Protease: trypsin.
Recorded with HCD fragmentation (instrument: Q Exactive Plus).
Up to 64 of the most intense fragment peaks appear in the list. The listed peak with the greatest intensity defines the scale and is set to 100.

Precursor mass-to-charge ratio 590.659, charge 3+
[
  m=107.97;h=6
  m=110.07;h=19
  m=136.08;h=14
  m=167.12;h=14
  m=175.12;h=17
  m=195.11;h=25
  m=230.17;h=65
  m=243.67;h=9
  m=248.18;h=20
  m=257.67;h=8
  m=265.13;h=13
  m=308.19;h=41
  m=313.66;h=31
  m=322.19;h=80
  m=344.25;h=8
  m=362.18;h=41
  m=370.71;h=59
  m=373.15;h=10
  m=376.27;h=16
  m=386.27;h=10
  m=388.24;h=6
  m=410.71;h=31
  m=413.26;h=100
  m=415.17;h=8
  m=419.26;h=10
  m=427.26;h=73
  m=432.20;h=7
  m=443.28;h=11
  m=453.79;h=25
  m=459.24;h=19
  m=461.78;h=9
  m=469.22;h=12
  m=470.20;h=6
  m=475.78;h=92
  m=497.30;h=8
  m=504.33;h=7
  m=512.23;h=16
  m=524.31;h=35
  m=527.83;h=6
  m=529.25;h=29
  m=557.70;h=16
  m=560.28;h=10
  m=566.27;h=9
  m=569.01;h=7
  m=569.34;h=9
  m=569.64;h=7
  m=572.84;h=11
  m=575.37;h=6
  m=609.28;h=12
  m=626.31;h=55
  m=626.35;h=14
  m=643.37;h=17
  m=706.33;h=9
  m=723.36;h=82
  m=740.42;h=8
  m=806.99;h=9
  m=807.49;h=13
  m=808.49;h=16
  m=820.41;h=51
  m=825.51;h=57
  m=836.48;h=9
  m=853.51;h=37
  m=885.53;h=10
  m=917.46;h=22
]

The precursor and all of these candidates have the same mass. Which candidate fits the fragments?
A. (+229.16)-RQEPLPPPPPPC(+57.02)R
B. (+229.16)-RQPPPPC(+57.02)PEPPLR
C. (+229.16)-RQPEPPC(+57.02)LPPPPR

(+229.16)-RQEPLPPPPPPC(+57.02)R, listed as A. The b and y ions that match come to 23 for A, 3 for B and 5 for C.

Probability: 0.99
Labelled peaks: 167.12 is int(PP-CO), 175.12 is y1, 195.11 is int(PP), 230.17 is cleaved tag, 257.67 is b2++, 265.13 is y4++, 313.66 is y5++, 322.19 is b3++, 362.18 is y6++, 370.71 is b4++, 386.27 is b1, 410.71 is y7++, 415.17 is y3-NH3, 427.26 is b5++, 432.20 is y3, 459.24 is y8++, 475.78 is b6++, 497.30 is b2-NH3, 512.23 is y4-NH3, 524.31 is b7++, 529.25 is y4, 572.84 is b8++, 609.28 is y5-NH3, 626.31 is y5, 626.35 is b3-NH3, 643.37 is b3, 706.33 is y6-NH3, 723.36 is y6, 740.42 is b4, 820.41 is y7, 825.51 is a5, 836.48 is b5-NH3, 853.51 is b5, 917.46 is y8